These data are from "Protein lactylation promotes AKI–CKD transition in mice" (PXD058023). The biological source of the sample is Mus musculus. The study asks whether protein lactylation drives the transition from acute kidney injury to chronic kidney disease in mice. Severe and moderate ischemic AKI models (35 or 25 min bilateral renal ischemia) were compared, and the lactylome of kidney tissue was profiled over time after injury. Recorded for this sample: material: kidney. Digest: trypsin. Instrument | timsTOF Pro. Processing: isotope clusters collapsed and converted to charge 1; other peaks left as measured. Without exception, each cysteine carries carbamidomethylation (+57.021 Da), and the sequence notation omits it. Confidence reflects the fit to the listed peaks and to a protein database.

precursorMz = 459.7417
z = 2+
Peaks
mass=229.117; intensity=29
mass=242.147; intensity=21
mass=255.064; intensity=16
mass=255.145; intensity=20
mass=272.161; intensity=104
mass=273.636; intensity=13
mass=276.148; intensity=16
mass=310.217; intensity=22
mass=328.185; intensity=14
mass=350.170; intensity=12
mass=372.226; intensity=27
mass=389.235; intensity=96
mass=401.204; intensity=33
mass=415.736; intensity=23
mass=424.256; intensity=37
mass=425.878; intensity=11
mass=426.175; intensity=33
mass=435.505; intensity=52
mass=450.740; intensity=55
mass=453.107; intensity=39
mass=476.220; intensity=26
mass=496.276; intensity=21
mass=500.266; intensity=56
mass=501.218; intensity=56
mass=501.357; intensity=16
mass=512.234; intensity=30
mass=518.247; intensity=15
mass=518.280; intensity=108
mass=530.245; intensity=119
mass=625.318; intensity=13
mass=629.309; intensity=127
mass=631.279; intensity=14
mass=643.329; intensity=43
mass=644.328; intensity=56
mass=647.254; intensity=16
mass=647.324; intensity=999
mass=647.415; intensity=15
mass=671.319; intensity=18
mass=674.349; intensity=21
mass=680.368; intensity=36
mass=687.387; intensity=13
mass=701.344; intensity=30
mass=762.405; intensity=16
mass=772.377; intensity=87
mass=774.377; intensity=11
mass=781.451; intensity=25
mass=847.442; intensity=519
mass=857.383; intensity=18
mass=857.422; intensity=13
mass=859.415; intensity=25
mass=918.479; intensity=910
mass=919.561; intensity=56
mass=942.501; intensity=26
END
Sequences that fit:
1. AK(+72.02)EELEK - 0.70
Neutral mass: 917.469 Da
Annotation: 272.161 -> b2; 389.235 -> y3; 401.204 -> b3; 450.740 -> precursor-H2O 2+; 500.266 -> y4-H2O; 501.218 -> int(EELE); 512.234 -> b4-H2O; 518.280 -> y4; 530.245 -> b4; 625.318 -> b5-H2O; 629.309 -> y5-H2O; 643.329 -> b5; 647.324 -> y5; 772.377 -> b6; 847.442 -> y6; 918.479 -> precursor